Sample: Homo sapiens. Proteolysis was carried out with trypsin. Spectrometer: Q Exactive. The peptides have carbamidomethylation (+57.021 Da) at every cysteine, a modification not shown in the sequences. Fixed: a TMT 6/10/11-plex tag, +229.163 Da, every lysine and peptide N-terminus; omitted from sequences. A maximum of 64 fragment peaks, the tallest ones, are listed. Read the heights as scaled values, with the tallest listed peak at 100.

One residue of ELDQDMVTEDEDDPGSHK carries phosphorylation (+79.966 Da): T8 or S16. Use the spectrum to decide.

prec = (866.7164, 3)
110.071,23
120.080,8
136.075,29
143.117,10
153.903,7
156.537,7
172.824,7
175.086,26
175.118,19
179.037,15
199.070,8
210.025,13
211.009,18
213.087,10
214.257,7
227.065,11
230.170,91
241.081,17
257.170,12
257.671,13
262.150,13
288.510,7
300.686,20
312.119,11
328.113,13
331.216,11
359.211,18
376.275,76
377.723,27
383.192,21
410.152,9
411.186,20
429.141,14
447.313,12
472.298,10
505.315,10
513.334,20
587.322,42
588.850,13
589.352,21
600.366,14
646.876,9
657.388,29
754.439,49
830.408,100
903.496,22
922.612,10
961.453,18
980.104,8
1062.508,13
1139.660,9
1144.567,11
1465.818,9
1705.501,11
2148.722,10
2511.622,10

The modification is located at T8, i.e. ELDQDMVT(+79.97)EDEDDPGSHK. Compatible with y5++ at 377.723, y4+ at 657.388 and y5+ at 754.439: T8. Not compatible: S16.

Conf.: 99%
Fragment assignments: {"immonium H": 110.071, "internal DP": 213.087, "whole tag": 230.170, "y2++": 257.170, "y3++": 300.686, "internal DDP": 328.113, "a1+": 331.216, "b1+": 359.211, "y1+": 376.275, "y5++": 377.723, "b2+": 472.298, "y2+": 513.334, "b3+": 587.322, "y3+": 600.366, "y4+": 657.388, "y5+": 754.439, "b5+": 830.408, "b6+": 961.453}